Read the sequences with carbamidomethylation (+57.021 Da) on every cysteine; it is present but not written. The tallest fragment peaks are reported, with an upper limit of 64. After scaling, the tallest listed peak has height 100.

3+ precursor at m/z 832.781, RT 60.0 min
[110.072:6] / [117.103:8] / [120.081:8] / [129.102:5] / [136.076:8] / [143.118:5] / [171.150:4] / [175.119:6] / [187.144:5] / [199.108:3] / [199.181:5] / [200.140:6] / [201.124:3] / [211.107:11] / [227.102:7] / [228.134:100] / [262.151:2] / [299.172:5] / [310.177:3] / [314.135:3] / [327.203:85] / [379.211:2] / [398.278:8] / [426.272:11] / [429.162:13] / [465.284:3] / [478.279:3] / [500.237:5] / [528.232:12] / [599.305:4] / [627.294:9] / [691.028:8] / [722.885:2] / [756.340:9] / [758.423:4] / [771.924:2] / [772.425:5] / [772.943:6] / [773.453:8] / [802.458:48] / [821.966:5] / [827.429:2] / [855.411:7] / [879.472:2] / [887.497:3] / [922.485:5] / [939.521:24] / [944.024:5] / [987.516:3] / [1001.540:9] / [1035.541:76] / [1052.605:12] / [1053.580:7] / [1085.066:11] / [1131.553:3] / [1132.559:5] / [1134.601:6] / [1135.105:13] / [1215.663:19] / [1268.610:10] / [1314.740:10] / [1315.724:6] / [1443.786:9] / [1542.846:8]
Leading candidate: VQVVPESDVVEVYLHPGAVVFGR isolated at M+1
Match confidence: 90%
Mods: none | Matched intensity: 76% | Cleavages seen: 14 of 22 | Source protein: Mitochondrial inner membrane m-AAA protease component paraplegin (SPG7, Q9UQ90) | Location: 183-205 | Taxon: Homo sapiens | Observed mass: 2495.321 Da (M+1 peak) | Order not fixed by the main ion series: V1-Q2, P5-E6, S7-V9, P16-V19, F21-G22
What each peak is:
m/z 228.134: b2
m/z 327.203: b3
m/z 1035.541: y19++
m/z 802.458: y8
m/z 939.521: y9
m/z 1215.663: y11
m/z 429.162: int PESD
m/z 1135.105: y21++ M+1
m/z 528.232: int PESDV
m/z 1052.605: y10
m/z 211.107: b2-NH3
m/z 426.272: b4
m/z 1085.066: y20++
m/z 1314.740: y12
m/z 1443.786: y13
m/z 398.278: a4
m/z 120.081: Imm-F
m/z 136.076: Imm-Y
m/z 1542.846: y14
m/z 227.102: int PE
m/z 1134.601: y21++
m/z 175.119: y1
m/z 110.072: Imm-H
m/z 200.140: a2
m/z 922.485: y17++
m/z 772.425: y14++ M+1
m/z 478.279: y4
m/z 199.108: int PE-CO
m/z 310.177: b3-NH3
m/z 314.135: int PES
m/z 379.211: y3
m/z 771.924: y14++

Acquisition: Origin (species): Homo sapiens. Peptides were produced with trypsin as the protease. Fragmentation was done with HCD.